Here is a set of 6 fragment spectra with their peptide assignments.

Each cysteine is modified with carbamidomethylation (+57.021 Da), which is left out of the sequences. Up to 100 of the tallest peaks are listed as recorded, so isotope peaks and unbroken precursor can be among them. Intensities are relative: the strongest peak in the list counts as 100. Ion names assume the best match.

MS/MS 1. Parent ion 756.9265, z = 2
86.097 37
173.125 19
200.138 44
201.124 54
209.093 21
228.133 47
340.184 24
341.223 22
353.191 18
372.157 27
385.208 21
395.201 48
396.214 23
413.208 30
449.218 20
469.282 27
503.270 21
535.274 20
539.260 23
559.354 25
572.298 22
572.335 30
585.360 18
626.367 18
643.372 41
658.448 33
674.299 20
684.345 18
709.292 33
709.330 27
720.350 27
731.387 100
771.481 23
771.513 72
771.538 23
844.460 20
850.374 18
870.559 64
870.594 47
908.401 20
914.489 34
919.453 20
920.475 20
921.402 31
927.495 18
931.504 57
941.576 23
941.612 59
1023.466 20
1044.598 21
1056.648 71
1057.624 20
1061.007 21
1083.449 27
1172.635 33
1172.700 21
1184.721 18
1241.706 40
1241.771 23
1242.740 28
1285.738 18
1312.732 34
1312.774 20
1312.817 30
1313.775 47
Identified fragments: y5 (535.274) | y7 +PV (731.387) | y9 +SL (931.504) | y10 +L (1044.598) | y12 +GA (1172.635) | y13 +L (1285.738) | y13^2 (643.372) | b2 +NL (228.133) | b3 +L (341.223) | b5 +GA (469.282) | y2-NH3 (201.124) | y9-NH3 (914.489) | a2 (200.138) | immonium L/I (86.097)
Peptide candidates:
1. NLLGALSLPVSETAK - high
Calculated mass: 1511.8559 Da
Backbone bonds with an ion: 6 of 14

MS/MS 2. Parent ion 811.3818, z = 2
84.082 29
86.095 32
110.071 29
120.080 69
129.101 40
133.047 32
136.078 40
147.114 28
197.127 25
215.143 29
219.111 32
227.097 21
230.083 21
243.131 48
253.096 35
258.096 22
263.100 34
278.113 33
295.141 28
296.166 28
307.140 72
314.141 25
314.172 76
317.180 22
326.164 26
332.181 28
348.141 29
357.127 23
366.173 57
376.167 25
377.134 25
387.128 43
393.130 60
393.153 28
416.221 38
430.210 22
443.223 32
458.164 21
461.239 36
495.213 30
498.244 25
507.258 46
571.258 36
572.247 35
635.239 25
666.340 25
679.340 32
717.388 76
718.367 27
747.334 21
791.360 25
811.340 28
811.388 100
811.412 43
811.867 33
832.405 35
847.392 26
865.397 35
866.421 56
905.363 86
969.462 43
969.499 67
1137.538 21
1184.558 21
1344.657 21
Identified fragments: y1 +K (147.114) | y2 +C (307.140) | y4 +SL (507.258) | y6 +PL (717.388) | y7 +D (832.405) | y8 +H (969.499) | y11 +DFL (1344.657) | b2 +YN (278.113) | b7 (905.363) | y1-H2O (129.101) | b10-H2O (1184.558) | prec^2 (811.388) | int(LHD) (366.173) | immonium L/I (86.095) | immonium H (110.071) | immonium F (120.080) | immonium Y (136.078)
Peptide candidates:
1. YNDFLHDPLSLCK - very high
Calculated mass: 1620.7606 Da
Backbone bonds with an ion: 7 of 12

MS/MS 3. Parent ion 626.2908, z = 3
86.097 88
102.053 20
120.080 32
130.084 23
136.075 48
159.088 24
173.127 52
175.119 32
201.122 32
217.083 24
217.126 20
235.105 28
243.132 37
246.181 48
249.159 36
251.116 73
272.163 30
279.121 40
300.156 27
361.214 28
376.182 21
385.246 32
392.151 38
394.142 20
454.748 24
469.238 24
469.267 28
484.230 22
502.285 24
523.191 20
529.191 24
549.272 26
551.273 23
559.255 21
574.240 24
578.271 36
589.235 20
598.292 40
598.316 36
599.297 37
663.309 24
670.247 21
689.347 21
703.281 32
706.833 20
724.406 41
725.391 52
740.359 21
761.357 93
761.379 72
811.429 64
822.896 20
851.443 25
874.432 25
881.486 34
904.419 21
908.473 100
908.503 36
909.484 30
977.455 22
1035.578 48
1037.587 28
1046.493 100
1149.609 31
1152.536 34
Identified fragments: y2 +VK (246.181) | y3 +D (361.214) | y6 +SYL (724.406) | y7 +S (811.429) | y8 +P (908.473) | y8^2 (454.748) | y10 +DE (1152.536) | b3 +ADI (300.156) | b5 +FM (578.271) | y1-NH3 (130.084) | y12-H2O^2 (706.833) | a3 (272.163) | int(FDE) (392.151) | int(MFDE) (523.191) | immonium L/I (86.097) | immonium F (120.080) | immonium Y (136.075) | y8+i (909.484)
Peptide candidates:
1. ADIFMFDEPSSYLDVK - high
Calculated mass: 1875.8601 Da
Backbone bonds with an ion: 8 of 15

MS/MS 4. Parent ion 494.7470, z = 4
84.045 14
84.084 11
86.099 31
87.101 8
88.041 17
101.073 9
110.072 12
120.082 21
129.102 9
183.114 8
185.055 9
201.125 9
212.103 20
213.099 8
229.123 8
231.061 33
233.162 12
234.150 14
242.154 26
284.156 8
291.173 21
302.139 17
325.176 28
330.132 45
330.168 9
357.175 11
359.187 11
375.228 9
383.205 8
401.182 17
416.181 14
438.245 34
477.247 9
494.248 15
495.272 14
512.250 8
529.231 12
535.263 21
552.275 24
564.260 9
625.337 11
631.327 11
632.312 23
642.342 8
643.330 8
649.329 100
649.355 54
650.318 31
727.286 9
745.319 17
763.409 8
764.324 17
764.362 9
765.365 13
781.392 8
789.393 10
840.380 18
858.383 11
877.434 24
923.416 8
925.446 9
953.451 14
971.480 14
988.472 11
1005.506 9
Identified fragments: y2 +SK (234.150) | y3 +G (291.173) | y5 +NF (552.275) | y6 +P (649.329) | y6^2 (325.176) | y7 +D (764.362) | y8 +I (877.434) | y9 +Q (1005.506) | b2 +DD (231.061) | b3 +V (330.132) | b5 +AQ (529.231) | b8 +TDL (858.383) | b9 +L (971.480) | y1-H2O (129.102) | y6-H2O (631.327) | y6-NH3 (632.312) | y9-NH3 (988.472) | b7-H2O (727.286) | b8-H2O (840.380) | b9-H2O (953.451) | a1 (88.041) | a3 (302.139) | int(PN) (212.103) | int(TDL) (330.168) | int(QID) (357.175) | int(AQTD) (416.181) | immonium Q-NH3 (84.045) | immonium L/I (86.099) | immonium F (120.082)
Peptide candidates:
1. DDVAQTDLLQIDPNFGSK - very high
Calculated mass: 1974.9535 Da
Backbone bonds with an ion: 11 of 17

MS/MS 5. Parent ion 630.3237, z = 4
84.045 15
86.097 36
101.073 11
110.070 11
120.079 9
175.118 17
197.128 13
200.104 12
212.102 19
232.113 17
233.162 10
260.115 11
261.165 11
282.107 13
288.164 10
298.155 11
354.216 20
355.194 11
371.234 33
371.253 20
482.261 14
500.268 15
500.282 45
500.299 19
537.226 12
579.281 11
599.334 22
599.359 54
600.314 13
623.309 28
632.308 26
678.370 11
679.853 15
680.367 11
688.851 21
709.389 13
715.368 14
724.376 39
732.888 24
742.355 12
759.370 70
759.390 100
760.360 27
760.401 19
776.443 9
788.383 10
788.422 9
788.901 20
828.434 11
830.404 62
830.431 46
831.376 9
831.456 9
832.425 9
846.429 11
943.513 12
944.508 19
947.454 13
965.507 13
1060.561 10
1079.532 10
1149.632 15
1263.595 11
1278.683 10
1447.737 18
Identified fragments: y1 +R (175.118) | y3 +PV (371.234) | y4 +E (500.282) | y5 +V (599.359) | y6 +C (759.390) | y7 +A (830.431) | y8 +L (943.513) | b7 (709.389) | b12 (1263.595) | b12^2 (632.308) | b13^2 +L (688.851) | b14 +A (1447.737) | b14^2 (724.376) | y3-NH3 (354.216) | y6-NH3 (742.355) | b3-NH3 (282.107) | b6-NH3 (579.281) | b8-H2O (828.434) | b12-H2O^2 (623.309) | b13-H2O^2 (679.853) | b14-H2O^2 (715.368) | int(PV) (197.128) | int(AQ) (200.104) | int(PN) (212.102) | immonium E-H2O (84.045) | immonium L/I (86.097) | immonium H (110.070)
Peptide candidates:
1. SPNPSLLHLCGSLAQLACVEPVR - very high
Calculated mass: 2517.2832 Da
Backbone bonds with an ion: 11 of 22

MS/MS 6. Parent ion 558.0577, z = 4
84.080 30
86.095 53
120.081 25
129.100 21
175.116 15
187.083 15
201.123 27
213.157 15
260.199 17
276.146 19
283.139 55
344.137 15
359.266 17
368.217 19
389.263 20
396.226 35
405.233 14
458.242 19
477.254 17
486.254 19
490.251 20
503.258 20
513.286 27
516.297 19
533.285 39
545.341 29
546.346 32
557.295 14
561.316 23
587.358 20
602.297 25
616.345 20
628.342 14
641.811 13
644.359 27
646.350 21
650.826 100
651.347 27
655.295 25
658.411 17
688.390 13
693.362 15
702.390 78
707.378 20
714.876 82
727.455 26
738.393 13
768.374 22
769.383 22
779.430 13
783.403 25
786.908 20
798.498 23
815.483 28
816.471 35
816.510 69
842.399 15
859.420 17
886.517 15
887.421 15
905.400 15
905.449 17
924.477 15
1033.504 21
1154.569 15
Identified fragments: y5 (655.295) | y6 +I (768.374) | y7 +H (905.449) | y10^2 +ANI (602.297) | y11^2 +P (650.826) | y12^2 +I (707.378) | b5 (545.341) | b8 +ISA (816.510) | y7-H2O (887.421) | b7-H2O (727.455) | b8-H2O (798.498) | int(PAN) (283.139) | int(IPAN) (396.226) | int(PANIH) (533.285) | immonium K-NH3 (84.080) | immonium L/I (86.095) | immonium F (120.081) | y6+i (769.383)
Peptide candidates:
1. KLVGFISAIPANIHIYDTEK - high
Calculated mass: 2228.2205 Da
Backbone bonds with an ion: 7 of 19

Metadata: This sample is of Homo sapiens origin. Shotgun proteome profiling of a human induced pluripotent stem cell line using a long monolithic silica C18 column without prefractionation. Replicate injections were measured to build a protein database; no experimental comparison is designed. Digestion: trypsin. The experiment used TripleTOF 5600 as its mass spectrometer.